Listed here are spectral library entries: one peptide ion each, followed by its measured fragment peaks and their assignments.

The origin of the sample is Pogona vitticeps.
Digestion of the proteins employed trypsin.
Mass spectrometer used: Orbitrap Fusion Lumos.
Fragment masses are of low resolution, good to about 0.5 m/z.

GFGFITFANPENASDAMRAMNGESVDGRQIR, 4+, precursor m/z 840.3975
205.15	2	?
262.04	5	b3
315.22	6	?
381.17	6	?
409.19	5	b4
465.87	3	?
494.28	4	?
522.34	2	b5
597.78	3	?
605.31	2	b6-H2O
623.24	2	b6
629.31	2	y5
664.07	2	?
684.15	2	?
710.99	2	?
717.34	3	?
725.41	3	?
726.99	4	?
734.52	2	?
742.52	5	?
752.48	3	?
769.37	5	?
770.63	3	?
784.64	3	?
786.59	2	?
796.36	5	?
802.38	44	y22 3+
816.62	4	?
818.67	2	?
821.97	5	?
824.41	3	?
827.30	2	?
834.62	7	?
836.40	5	?
852.04	2	?
863.94	43	y24 3+
888.04	2	?
890.44	2	?
895.84	3	y16 2+
912.89	37	y25 3+
913.66	14	?
940.43	10	y26-H2O 3+
946.72	100	y26 3+
953.79	3	?
957.06	3	?
977.59	2	?
978.98	6	?
984.49	33	y27 3+
988.68	4	?
995.65	2	?
998.50	2	?
1021.70	2	?
1034.13	2	?
1046.01	3	?
1052.29	7	?
1076.14	2	?
1089.72	2	?
1094.79	2	?
1120.56	2	?
1130.60	3	?
1194.65	7	?
1202.86	4	?
1286.78	2	?
1295.26	2	?
Confidence: 99%

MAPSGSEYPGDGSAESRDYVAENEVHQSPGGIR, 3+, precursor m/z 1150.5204
175.12	2	?
329.25	2	?
426.37	2	?
440.22	2	?
458.24	4	?
499.43	2	y5
586.41	3	y6
593.35	3	?
603.37	2	?
621.34	6	?
714.50	3	y7
805.46	2	?
823.43	3	b8
851.56	6	y8
856.45	2	?
876.85	3	?
890.44	3	?
930.98	2	y26 3+
950.62	3	y9
972.55	1	?
1007.82	7	y18 2+
1022.37	4	?
1044.94	2	?
1050.80	4	?
1063.52	2	?
1072.02	4	y19 2+
1077.69	14	?
1083.66	78	?
1097.32	2	?
1101.09	3	?
1107.30	10	y32 3+ or y20 2+
1139.14	4	?
1145.36	9	?
1171.13	3	?
1179.88	35	y22 2+
1193.64	4	y11
1199.30	3	?
1234.61	2	?
1237.32	3	y23 2+
1253.39	2	?
1265.81	8	y24 2+
1283.93	2	?
1291.92	2	?
1305.88	11	?
1314.38	100	y25 2+
1322.73	3	y12
1331.93	3	?
1368.78	2	b26 2+
1375.27	2	?
1377.87	1	?
1386.85	4	y26-H2O 2+
1395.91	25	y26 2+
1434.69	2	?
1451.39	3	?
1460.42	11	y27 2+
1494.90	2	?
1503.90	10	y28 2+
1523.46	3	?
1532.49	15	y29 2+
1566.92	3	y30-H2O 2+
1575.93	15	y30 2+
1615.41	3	y31-H2O 2+
1624.57	18	y31 2+
1655.83	4	y15
Confidence: 99%

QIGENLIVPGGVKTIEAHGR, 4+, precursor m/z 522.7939
187.37	1	?
214.58	1	?
233.72	3	?
235.64	1	?
283.83	2	?
311.62	2	?
385.30	1	?
402.61	2	?
408.36	24	y12 3+
409.26	15	?
414.53	2	?
428.50	1	?
440.40	3	y4
441.42	5	?
457.17	2	?
505.71	2	?
510.56	1	?
517.21	2	?
527.62	2	?
529.50	6	?
530.35	3	?
534.39	2	?
535.14	2	?
542.75	6	?
552.69	3	?
554.47	2	?
558.66	2	?
563.45	13	?
569.58	4	y5
581.62	2	?
590.81	1	?
602.81	5	?
603.61	1	?
604.40	2	?
611.98	100	?
620.51	2	?
626.64	2	?
627.64	2	?
631.61	2	?
637.45	5	b6-H2O
638.46	13	b6-NH3
652.65	2	?
655.54	15	b6
661.00	9	y13 2+
661.79	12	?
678.44	1	?
680.61	2	?
682.48	5	y6
717.46	2	?
718.21	3	?
722.56	1	?
727.12	1	?
740.49	2	?
750.48	6	b7-H2O
751.53	3	?
768.54	7	b7
774.58	2	?
783.51	11	y7
793.74	9	?
814.45	4	?
837.15	6	?
849.54	2	?
911.55	7	y8
1124.62	2	y11
Confidence: 99%

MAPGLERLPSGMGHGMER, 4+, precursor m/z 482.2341
159.42	7	?
173.30	4	?
175.44	5	?
175.85	7	?
203.43	3	b2
315.65	7	?
344.07	4	?
398.92	4	?
403.04	4	?
411.84	4	?
417.48	3	?
427.31	4	?
432.30	99	?
454.41	4	?
460.38	4	?
464.34	4	?
465.50	4	?
470.36	3	b5
478.39	3	?
486.41	4	?
492.50	18	y4
503.69	4	?
518.33	4	?
519.94	4	?
524.43	14	?
530.07	7	y10 2+
531.21	3	?
534.39	4	?
537.26	6	?
543.48	50	?
548.51	5	?
552.39	4	?
554.38	5	?
558.41	8	?
569.88	23	?
575.81	100	?
579.98	16	?
583.51	3	?
599.07	10	?
602.57	5	?
605.28	3	?
616.77	4	?
618.35	4	?
623.45	5	?
629.42	5	y5
652.52	13	?
664.58	4	y12 2+
666.51	3	?
681.55	3	?
686.43	9	y6
717.47	5	?
723.54	12	?
728.82	4	?
729.55	4	?
755.59	4	b7
775.53	3	?
780.64	5	?
785.62	9	y14 2+
796.45	5	?
805.61	3	?
814.12	37	y15 2+
907.53	4	?
998.54	3	?
1095.56	6	?
Confidence: 99%

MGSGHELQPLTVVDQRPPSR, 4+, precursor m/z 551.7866
183.42	6	?
343.00	4	?
365.59	12	?
371.13	39	y6 2+
411.63	5	?
421.12	11	b8 2+
450.04	6	?
455.86	20	y12 3+
456.55	7	?
469.32	8	b9 2+
475.16	8	?
478.13	12	y8 2+
527.42	14	y9 2+
528.18	6	?
535.46	4	?
543.21	4	?
558.06	5	?
569.40	4	?
578.29	100	y10 2+
581.39	5	?
598.38	7	?
599.44	4	?
607.05	4	?
609.58	4	?
615.55	4	?
619.36	4	?
625.37	12	?
630.15	6	?
631.95	5	?
634.58	18	y11 2+
638.60	6	?
640.62	5	?
652.50	6	?
655.98	9	?
663.27	11	?
666.66	5	?
673.74	11	?
674.74	5	?
682.98	56	y12 2+
683.74	72	?
691.91	36	y19 3+
705.47	5	?
709.42	14	?
711.61	8	?
712.39	21	b7
726.51	7	?
729.44	7	?
738.23	7	?
740.51	8	y6
746.67	6	?
769.68	8	?
774.04	5	?
778.64	4	?
786.36	5	?
803.70	8	y14 2+
822.35	7	b8-H2O
826.58	4	?
838.57	4	?
840.40	34	b8
859.25	4	?
868.23	8	y15 2+
907.36	4	?
909.49	4	?
937.52	4	?
Confidence: 99%